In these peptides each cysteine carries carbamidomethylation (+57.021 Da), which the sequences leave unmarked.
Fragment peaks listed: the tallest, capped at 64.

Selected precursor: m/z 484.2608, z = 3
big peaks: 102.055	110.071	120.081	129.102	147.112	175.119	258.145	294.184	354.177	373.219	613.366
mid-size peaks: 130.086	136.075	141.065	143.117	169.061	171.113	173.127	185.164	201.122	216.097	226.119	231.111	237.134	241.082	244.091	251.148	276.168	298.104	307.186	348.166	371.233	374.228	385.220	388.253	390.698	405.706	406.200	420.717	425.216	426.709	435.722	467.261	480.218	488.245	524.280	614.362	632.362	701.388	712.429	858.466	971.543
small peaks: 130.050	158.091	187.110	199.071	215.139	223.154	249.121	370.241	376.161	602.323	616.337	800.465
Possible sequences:
- NEVHLEIKDPTR, probability 99%
Chemical formula: C62H103N19O21 | Calculated monoisotopic mass: 1449.7576 Da | Intensity explained: 25% | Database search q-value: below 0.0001 | Taxon: Mus musculus | Measured neutral mass: 1449.761 Da | Order not shown by the fragments: N1-E2, V3-H4, E6-I7
Marked peaks: 175.119 y1, 276.168 y2, 373.219 y3, 187.110 y3^2, 488.245 y4, 616.337 y5, 858.466 y7, 971.543 y8, 244.091 b2, 480.218 b4, 158.091 y1-NH3, 216.097 a2, 102.055 imm(E), 110.071 imm(H)

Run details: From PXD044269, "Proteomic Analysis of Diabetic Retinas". Taxonomy: Mus musculus. Conditions of this sample: strain: C57BL/6J; material: retina; extract: global proteome (no glycan enrichment). Digestion: trypsin. The instrument in this experiment was LTQ Orbitrap Velos; ions were fragmented by HCD.